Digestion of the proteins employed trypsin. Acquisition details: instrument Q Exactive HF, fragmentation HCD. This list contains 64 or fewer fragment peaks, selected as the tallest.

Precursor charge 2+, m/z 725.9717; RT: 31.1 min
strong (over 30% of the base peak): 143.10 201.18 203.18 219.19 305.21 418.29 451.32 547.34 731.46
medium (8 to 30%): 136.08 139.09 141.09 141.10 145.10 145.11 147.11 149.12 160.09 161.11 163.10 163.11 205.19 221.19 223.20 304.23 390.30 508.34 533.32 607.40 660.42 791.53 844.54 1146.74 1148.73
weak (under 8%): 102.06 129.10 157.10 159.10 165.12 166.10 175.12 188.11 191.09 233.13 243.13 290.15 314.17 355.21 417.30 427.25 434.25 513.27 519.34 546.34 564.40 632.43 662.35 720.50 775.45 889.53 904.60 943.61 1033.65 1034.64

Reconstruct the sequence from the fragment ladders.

Precursor m/z 725.9717, charge 2+, neutral mass 1449.929 Da.

y series, C-terminal residue first, counted from water plus a proton (19.018):
y1 451.32: +432.30 = K(+304.21)
y2 508.34: +57.02 = G
y3 607.40: +99.06 = V
y5 791.53: +184.13 = a mass that would fit A + L/I
y6 904.60: +113.07 = L/I
y7 1033.65: +129.05 = E
Remaining mass between the last y ion and MH+: 417.29 = L/I with the terminal +304.21

b ladder (N-terminus first), start = proton (1.007):
b1 418.29: +417.28 = L/I with the terminal +304.21
b2 547.34: +129.05 = E
b3 660.42: +113.08 = L/I
b4 731.46: +71.04 = A
b5 844.54: +113.08 = L/I
b6 943.61: +99.07 = V
MH+ less water exceeds the last b ion by 489.32, corresponding to a mass that would fit G + K(+304.21)

It matches [+304.2054]-LEIAIVGK[+304.2054], which is 1449.938 Da by calculation. The mass differences alone cannot distinguish L from I.

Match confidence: 0.99
Explained peaks: 102.06 = E immonium; 305.21 = cleaved tag; 314.17 = int(EIA); 390.30 = a1; 418.29 = b1; 427.25 = int(EIAI); 451.32 = y1; 508.34 = y2; 519.34 = a2; 547.34 = b2; 607.40 = y3; 632.43 = a3; 660.42 = b3; 731.46 = b4; 791.53 = y5; 844.54 = b5; 904.60 = y6; 943.61 = b6; 1033.65 = y7